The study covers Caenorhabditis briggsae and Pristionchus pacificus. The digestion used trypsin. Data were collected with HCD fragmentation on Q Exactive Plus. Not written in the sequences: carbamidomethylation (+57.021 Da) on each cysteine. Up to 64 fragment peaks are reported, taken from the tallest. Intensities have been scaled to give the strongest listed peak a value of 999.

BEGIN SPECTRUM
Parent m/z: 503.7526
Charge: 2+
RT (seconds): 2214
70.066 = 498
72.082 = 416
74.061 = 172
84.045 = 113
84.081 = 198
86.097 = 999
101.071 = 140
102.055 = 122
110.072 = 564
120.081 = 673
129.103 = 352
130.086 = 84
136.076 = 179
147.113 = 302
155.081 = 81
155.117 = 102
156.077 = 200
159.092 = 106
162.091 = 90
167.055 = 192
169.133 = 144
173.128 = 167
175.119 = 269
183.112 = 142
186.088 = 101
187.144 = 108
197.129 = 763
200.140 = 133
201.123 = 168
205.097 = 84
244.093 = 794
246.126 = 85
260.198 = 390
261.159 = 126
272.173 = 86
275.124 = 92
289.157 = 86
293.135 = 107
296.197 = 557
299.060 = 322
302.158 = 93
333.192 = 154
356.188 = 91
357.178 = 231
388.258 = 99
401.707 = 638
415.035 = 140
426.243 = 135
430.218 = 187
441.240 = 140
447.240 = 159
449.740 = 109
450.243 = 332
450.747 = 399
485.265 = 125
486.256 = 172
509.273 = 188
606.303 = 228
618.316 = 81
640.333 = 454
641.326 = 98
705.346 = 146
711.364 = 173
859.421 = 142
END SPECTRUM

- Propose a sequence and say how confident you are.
  FGPSENTVR
Match confidence: 98%
Competing matches: n/a

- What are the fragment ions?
  70.066 (P immonium); 72.082 (V immonium); 74.061 (T immonium); 84.045 (E-18 immonium); 102.055 (E immonium); 120.081 (F immonium); 175.119 (y1); 205.097 (b2); 401.707 (y7^2); 430.218 (y8^2); 618.316 (y5); 705.346 (y6); 859.421 (y8)

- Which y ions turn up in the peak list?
  y1, y5, y6, y7 and y8.

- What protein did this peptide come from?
  Citrate transport protein (WBGene00114954, A0A454XVN8, Pristionchus pacificus), residues 20 to 28.

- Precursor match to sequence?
  m/z calculated: 503.7513. Resulting error: +2.7 ppm.

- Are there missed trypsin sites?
  Zero.